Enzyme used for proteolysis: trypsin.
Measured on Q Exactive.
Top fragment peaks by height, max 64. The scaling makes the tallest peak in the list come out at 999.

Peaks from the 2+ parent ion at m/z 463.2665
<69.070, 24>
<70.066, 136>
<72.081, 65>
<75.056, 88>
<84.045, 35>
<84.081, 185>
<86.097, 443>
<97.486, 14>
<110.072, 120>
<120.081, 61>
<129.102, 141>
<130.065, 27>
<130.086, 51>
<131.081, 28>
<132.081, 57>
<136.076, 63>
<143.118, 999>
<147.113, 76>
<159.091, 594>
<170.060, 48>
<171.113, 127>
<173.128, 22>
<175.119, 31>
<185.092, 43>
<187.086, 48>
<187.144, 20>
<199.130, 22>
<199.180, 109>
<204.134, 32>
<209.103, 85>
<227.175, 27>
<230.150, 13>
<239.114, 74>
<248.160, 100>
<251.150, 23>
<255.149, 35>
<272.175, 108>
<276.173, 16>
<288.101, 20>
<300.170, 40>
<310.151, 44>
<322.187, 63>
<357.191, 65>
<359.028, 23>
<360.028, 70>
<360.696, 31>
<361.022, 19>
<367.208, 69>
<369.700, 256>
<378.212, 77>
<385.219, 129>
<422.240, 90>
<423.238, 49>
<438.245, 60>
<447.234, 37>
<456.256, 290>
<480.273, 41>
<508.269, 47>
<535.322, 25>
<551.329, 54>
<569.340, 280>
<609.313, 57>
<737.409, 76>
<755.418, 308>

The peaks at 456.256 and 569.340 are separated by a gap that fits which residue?
The gap amounts to 113.084; the matching residue is leucine or isoleucine (L/I) at residue mass 113.084.

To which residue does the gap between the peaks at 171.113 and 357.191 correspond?
Delta = 186.078; match: tryptophan (W) (residue mass 186.079).

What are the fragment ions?
147.113 → y1
248.160 → y2
385.219 → y3
456.256 → y4
569.340 → y5
755.418 → y6
378.212 → y6^2+
171.113 → b2
357.191 → b3
129.102 → y1-H2O
130.086 → y1-NH3
230.150 → y2-H2O
367.208 → y3-H2O
438.245 → y4-H2O
551.329 → y5-H2O
737.409 → y6-H2O
369.700 → y6-NH3^2+
143.118 → a2
209.103 → int(AH)
239.114 → int(HT)
272.175 → int(IW-CO)
300.170 → int(IW)
310.151 → int(AHT)
322.187 → int(LAH)
423.238 → int(LAHT)
508.269 → int(WLAH)
84.081 → immonium K-NH3
86.097 → immonium L/I
110.072 → immonium H
159.091 → immonium W

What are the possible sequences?
1. GIWLAHTK, 99%

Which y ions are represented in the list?
y1, y2, y3, y4, y5 and y6.

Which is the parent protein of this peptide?
Protein SEY1 (SEY1, Q99287), residues 77 to 84.